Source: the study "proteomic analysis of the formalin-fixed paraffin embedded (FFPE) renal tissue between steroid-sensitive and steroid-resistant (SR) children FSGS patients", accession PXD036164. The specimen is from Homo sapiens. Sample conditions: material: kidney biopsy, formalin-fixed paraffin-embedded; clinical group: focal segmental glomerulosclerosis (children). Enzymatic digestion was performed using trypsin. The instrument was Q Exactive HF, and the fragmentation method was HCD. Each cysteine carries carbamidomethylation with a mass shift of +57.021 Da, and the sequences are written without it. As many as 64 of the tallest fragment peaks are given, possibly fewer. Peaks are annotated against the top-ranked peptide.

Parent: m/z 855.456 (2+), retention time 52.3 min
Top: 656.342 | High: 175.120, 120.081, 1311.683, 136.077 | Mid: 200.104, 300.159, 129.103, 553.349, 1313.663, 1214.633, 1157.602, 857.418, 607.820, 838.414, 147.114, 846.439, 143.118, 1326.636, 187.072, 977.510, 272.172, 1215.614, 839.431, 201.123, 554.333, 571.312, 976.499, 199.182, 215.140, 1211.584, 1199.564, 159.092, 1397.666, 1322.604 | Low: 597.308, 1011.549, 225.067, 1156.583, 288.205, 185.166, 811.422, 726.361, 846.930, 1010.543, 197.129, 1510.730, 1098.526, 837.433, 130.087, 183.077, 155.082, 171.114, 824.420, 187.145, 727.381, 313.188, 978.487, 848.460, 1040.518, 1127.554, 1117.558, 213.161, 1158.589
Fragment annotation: 175.120 = y1 +R | 1117.558 = y9 | 1214.633 = y10 +P | 607.820 = y10^2 | 1311.683 = y11 +P | 656.342 = y11^2 | 187.072 = b2 +Q[Deamidated]G | 300.159 = b3 +I | 976.499 = b10-NH3 | 846.439 = precursor-H2O^2 | 846.930 = precursor-NH3^2 | 159.092 = Imm-W | 977.510 = b10-NH3+i
Likeliest peptide: Q[Deamidated]GIVPPGLTENELWR
Match confidence: 70%
Could also be: none of these [30%]